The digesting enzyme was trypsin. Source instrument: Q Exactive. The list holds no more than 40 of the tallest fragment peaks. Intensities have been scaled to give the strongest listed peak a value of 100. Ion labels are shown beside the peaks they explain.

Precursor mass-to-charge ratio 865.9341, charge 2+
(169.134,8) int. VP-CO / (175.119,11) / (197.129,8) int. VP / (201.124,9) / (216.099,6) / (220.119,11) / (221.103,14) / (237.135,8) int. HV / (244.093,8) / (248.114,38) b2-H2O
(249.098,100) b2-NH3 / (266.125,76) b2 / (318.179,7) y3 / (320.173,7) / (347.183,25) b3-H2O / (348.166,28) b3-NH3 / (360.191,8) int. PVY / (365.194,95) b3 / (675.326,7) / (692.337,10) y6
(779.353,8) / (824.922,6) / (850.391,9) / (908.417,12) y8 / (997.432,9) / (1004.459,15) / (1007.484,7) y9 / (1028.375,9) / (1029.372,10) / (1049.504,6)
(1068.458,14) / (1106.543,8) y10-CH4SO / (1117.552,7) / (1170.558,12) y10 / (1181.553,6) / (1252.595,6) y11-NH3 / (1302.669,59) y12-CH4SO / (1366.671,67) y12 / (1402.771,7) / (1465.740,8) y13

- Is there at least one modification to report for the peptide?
  Yes, this peptide has oxidation on M11.

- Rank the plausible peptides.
  QHVPVYVSEQM(ox)VGNK (99%)

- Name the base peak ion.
  The ion b2-NH3 gives the peak at m/z 249.098; it corresponds to the first 2 residues (QH), charge 1+ after loss of ammonia.